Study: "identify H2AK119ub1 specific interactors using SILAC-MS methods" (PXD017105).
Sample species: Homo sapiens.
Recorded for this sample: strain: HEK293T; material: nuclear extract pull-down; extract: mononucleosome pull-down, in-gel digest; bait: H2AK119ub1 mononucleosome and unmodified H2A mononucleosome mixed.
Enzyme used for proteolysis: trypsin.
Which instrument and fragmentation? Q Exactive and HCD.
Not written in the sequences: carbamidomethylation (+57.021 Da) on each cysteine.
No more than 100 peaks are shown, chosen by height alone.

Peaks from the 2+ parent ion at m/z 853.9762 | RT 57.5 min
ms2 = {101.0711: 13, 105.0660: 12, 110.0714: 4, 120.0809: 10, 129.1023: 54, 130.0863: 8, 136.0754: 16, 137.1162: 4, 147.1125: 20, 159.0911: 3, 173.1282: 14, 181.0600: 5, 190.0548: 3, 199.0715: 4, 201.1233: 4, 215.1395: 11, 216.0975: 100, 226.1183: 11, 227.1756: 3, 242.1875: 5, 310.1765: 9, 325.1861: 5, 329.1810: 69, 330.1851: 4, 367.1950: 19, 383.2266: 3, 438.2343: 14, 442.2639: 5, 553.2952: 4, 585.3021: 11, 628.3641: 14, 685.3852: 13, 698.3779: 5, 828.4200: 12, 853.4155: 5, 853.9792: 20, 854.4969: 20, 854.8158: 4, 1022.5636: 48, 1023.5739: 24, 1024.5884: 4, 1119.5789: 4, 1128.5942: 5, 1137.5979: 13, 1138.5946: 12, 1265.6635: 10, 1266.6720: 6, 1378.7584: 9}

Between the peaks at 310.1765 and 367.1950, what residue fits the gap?
A gap of 57.0185 fits glycine (G), residue mass 57.0215.

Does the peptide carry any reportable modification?
Negative.

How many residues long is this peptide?
15 residues in total.

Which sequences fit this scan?
SQLLKDPQVLFAGYK - 99%

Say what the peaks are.
216.0975	b2
329.1810	b3
129.1023	y1-H2O
1022.5636	y9
1023.5739	y9 M+1
147.1125	y1
853.9792	parent++
367.1950	y3
136.0754	imm(Y)
438.2343	y4
1137.5979	y10
685.3852	b6
101.0711	imm(Q)
1138.5946	y10 M+1
226.1183	internal PQ
585.3021	y5
120.0809	imm(F)
1378.7584	y12
310.1765	y2
130.0863	y1-NH3
242.1875	internal LK
325.1861	internal PQV
442.2639	b4
698.3779	y6
1119.5789	y10-H2O
199.0715	b2-NH3
330.1851	b3 M+1
227.1756	internal LL

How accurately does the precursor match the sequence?
Theoretical m/z 853.9774; mass error -1.4 ppm.

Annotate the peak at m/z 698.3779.
m/z 698.3779 = y6; the last 6 residues (LFAGYK), charge 1+.

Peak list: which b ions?
b2, b3, b4 and b6.